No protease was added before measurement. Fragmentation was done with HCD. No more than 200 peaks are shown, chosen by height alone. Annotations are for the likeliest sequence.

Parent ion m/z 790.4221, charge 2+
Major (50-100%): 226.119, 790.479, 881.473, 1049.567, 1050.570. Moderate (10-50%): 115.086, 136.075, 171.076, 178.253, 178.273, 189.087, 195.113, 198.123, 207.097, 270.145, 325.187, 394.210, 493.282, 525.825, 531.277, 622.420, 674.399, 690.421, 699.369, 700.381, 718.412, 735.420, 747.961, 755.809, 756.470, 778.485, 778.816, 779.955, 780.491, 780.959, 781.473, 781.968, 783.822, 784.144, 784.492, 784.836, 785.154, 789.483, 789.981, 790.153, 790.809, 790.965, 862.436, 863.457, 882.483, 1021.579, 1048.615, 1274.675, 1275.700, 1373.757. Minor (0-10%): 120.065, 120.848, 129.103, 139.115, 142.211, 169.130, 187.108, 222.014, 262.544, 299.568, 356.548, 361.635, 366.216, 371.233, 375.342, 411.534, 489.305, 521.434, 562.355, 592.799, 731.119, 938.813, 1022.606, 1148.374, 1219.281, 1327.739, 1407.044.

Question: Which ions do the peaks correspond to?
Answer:
y1: 120.065
y2: 207.097
y5: 531.277
y7: 699.369
y8: 862.436
b3: 371.233
b6: 718.412
b7: 881.473
b9: 1049.567
b11: 1274.675
b12: 1373.757
y2-H2O: 189.087
b7-H2O: 863.457
a6: 690.421
PQV internal: 325.187
PAPQ internal: 394.210
imm. Y: 136.075
b7 iso1: 882.483
b9 iso1: 1050.570

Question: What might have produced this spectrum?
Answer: KLEFSIYPAPQVST, 99%

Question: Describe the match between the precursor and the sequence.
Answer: Theory gives m/z 790.4220; the error is then +0.2 ppm.

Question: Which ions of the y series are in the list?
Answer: y1, y2, y5, y7 and y8.

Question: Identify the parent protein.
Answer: Tubulin alpha-1A chain (TUBA1A, Q71U36), residues 166 to 179 (other genes whose proteins hold it: 3).